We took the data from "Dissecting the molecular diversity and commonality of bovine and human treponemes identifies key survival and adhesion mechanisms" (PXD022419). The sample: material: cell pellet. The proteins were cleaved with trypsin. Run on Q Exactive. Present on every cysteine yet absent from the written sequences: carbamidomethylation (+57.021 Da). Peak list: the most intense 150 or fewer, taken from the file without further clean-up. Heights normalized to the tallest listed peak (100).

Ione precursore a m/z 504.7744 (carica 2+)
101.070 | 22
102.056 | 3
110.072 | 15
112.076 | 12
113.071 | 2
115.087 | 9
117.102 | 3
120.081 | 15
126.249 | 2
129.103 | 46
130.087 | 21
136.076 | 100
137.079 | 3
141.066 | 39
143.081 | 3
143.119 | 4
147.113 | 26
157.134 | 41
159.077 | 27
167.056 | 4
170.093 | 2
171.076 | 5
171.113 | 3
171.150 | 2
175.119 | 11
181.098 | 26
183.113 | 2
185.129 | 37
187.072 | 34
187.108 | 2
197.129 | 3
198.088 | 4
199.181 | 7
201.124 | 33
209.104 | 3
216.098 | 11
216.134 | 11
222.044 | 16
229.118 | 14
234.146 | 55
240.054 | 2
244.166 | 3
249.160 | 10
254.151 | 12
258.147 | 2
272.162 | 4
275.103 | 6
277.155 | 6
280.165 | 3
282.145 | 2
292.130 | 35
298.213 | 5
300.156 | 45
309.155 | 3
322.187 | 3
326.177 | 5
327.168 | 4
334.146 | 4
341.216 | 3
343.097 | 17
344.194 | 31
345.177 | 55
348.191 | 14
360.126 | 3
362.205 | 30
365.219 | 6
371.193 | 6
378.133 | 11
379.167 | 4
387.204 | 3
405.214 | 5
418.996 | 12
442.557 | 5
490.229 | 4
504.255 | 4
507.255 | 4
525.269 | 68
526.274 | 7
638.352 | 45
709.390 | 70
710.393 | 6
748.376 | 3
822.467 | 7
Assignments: 147.113 (y1), 234.146 (y2), 362.205 (y3), 525.269 (y4), 638.352 (y5), 709.390 (y6), 822.467 (y7), 187.072 (b2), 300.156 (b3), 371.193 (b4), 129.103 (y1-H2O), 130.087 (y1-NH3), 216.134 (y2-H2O), 344.194 (y3-H2O), 345.177 (y3-NH3), 507.255 (y4-H2O), 282.145 (b3-H2O), 159.077 (a2), 272.162 (a3), 157.134 (internal-IA-CO), 185.129 (internal-IA), 198.088 (internal-QS-H2O), 201.124 (internal-DI-CO), 216.098 (internal-QS), 229.118 (internal-DI), 249.160 (internal-LY-CO), 277.155 (internal-LY), 292.130 (internal-YQ), 298.213 (internal-IAL), 348.191 (internal-ALY), 405.214 (internal-LYQ), 101.070 (imm(Q)), 136.076 (imm(Y)), 137.079 (imm(Y) iso1), 526.274 (y4 iso1), 710.393 (y6 iso1)
First choice: ADIALYQSK (0.99)
Elemental formula: C45H73N11O15
Calculated monoisotopic mass: 1007.5288 Da
Mass error: +5.4 ppm
Cleavages seen: 7 of 8
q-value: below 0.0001
Neutral mass: 1007.534 Da